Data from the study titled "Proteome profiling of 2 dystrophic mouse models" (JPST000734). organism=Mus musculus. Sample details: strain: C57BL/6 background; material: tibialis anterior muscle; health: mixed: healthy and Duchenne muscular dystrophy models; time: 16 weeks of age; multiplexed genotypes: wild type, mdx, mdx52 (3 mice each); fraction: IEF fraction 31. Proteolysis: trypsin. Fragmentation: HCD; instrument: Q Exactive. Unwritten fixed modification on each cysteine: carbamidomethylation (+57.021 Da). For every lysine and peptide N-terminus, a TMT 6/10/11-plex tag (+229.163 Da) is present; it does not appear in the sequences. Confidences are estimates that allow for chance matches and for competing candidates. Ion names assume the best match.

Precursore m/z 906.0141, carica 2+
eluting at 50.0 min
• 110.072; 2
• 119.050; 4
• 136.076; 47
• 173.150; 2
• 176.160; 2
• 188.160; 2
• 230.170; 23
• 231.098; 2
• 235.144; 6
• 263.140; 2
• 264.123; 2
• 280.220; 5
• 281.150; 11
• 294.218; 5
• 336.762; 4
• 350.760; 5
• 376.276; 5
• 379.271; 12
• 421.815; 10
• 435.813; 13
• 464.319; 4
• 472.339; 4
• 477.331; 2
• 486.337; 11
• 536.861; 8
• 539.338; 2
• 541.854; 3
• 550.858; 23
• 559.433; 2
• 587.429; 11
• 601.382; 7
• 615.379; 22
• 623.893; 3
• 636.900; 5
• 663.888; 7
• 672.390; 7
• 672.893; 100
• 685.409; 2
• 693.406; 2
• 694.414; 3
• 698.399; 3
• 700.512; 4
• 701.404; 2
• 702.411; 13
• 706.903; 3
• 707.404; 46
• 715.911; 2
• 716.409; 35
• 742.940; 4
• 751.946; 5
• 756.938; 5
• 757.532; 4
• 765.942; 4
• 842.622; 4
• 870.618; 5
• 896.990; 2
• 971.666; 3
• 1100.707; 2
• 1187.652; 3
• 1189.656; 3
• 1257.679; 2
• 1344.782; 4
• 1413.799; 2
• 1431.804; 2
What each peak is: 672.893 (b8^2+), 136.076 (immonium Y), 707.404 (b9-18^2+), 716.409 (b9^2+), 550.858 (b6^2+), 230.170 (tag ion), 615.379 (b7^2+), 587.429 (b1), 281.150 (y2), 663.888 (b8-18^2+), 870.618 (b4), 756.938 (b10-18^2+), 757.532 (b3), 700.512 (b2), 1344.782 (b8), 765.942 (b10^2+), 842.622 (a4), 541.854 (b6-18^2+), 971.666 (b5), 231.098 (int TE), 1431.804 (b9), 1100.707 (b6), 263.140 (y2-18), 1413.799 (b9-18), 559.433 (a1)
Peptide call: KLGLTEEDSVYV - 0.99
Chemical formula: C76[13C]8H137N15[15N]2O26 | Calculated mass: 1810.0130 Da | Mass error: +0.4 ppm | Intensity explained: 67% | Backbone bonds with an ion: 10 of 11 | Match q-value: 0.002 | Protein: Calsequestrin-1 (Casq1, O09165) | Taxon: Mus musculus | Neutral mass: 1810.014 Da